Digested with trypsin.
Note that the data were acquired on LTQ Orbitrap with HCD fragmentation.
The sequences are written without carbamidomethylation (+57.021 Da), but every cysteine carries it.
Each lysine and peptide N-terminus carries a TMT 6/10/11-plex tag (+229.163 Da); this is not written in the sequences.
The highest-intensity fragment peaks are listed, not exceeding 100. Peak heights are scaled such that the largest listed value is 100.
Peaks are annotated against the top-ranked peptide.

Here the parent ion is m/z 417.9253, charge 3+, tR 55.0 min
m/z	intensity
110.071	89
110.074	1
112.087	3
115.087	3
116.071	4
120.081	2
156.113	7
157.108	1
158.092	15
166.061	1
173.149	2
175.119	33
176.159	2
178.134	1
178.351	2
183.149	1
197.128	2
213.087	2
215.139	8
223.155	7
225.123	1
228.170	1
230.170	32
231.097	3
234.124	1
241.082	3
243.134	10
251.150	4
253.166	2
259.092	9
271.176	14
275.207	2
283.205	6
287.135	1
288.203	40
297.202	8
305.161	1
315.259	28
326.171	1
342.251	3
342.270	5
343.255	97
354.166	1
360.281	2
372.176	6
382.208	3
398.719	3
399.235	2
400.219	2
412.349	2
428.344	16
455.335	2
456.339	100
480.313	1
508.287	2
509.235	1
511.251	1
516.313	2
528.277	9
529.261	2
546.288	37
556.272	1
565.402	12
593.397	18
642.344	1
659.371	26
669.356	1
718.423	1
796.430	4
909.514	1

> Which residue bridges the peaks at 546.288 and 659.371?
A residue mass of 113.084, that of leucine or isoleucine (L/I), matches the observed gap of 113.083.

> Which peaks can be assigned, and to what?
175.119 = y1 +R, 288.203 = y2 +L, 546.288 = y4 +EE, 659.371 = y5 +I, 796.430 = y6 +H, 398.719 = y6++, 909.514 = y7 +L, 343.255 = b1 +L, 456.339 = b2 +L, 593.397 = b3 +H, 297.202 = b3++, 157.108 = y1-H2O, 158.092 = y1-NH3, 271.176 = y2-NH3, 399.235 = y3-H2O, 400.219 = y3-NH3, 528.277 = y4-H2O, 529.261 = y4-NH3, 642.344 = y5-NH3, 315.259 = a1, 428.344 = a2, 565.402 = a3, 215.139 = int IE-CO, 223.155 = int LH-CO, 225.123 = int IE-H2O, 231.097 = int EE-CO, 241.082 = int EE-H2O, 243.134 = int IE, 251.150 = int LH, 259.092 = int EE, 354.166 = int IEE-H2O, 372.176 = int IEE, 509.235 = int HIEE, 110.071 = imm(H), 112.087 = imm(R-NH3), 230.170 = tag ion

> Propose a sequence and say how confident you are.
* LLHIEELR: 99%